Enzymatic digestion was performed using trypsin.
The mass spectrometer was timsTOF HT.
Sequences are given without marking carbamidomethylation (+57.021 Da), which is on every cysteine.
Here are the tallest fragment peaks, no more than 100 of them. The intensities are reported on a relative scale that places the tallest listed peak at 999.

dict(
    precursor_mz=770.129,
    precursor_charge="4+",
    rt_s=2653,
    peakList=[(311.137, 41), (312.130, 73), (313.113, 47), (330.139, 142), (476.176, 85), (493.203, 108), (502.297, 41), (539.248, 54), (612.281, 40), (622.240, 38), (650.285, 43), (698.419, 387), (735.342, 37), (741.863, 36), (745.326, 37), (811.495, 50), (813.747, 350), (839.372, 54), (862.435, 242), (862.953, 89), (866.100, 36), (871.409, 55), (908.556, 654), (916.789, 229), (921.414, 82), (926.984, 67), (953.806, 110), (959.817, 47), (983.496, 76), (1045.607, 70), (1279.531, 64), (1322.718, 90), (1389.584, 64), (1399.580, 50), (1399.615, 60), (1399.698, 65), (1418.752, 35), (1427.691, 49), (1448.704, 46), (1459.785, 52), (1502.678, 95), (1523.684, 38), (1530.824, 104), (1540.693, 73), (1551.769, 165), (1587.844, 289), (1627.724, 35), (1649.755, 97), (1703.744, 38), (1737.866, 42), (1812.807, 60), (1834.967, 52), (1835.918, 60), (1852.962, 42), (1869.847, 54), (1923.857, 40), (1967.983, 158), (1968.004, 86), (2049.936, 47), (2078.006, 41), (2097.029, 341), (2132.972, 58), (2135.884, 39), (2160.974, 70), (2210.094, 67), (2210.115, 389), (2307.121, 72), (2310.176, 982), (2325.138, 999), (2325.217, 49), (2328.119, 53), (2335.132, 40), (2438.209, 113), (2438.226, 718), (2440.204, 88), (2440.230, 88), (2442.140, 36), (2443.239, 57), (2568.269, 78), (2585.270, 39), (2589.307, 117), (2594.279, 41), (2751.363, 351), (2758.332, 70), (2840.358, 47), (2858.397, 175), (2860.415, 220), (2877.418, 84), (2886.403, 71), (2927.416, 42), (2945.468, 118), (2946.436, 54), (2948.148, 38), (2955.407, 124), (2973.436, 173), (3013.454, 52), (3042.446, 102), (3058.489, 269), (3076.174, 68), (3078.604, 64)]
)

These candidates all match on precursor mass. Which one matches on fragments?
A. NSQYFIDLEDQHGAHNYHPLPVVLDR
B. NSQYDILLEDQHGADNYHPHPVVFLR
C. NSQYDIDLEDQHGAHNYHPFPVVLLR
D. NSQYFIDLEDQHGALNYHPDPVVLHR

Which one? A, NSQYFIDLEDQHGAHNYHPLPVVLDR. The b and y ion matches total 22 for A, 5 for B, 5 for C and 16 for D.

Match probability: 99%
What each peak is: internal YF 311.137; b3-H2O 312.130; b3-NH3 313.113; b3 330.139; b4-NH3 476.176; b4 493.203; y4 502.297; internal YFID 539.248; y6 698.419; b6-H2O 735.342; y7 811.495; y22 3+ 862.435; y15 2+ 862.953; y8 908.556; y23 3+ 916.789; y16 2+ 926.984; y9 1045.607; y11 1322.718; y12 1459.785; y13 1530.824; y14 1587.844; y16-H2O 1834.967; y16-NH3 1835.918; y16 1852.962; y17 1967.983; y18 2097.029; y19 2210.115; y20-H2O 2307.121; y20 2325.138; y21 2438.226; y22-NH3 2568.269; y22 2585.270; y24-H2O 2858.397; y25-H2O 2945.468; y25-NH3 2946.436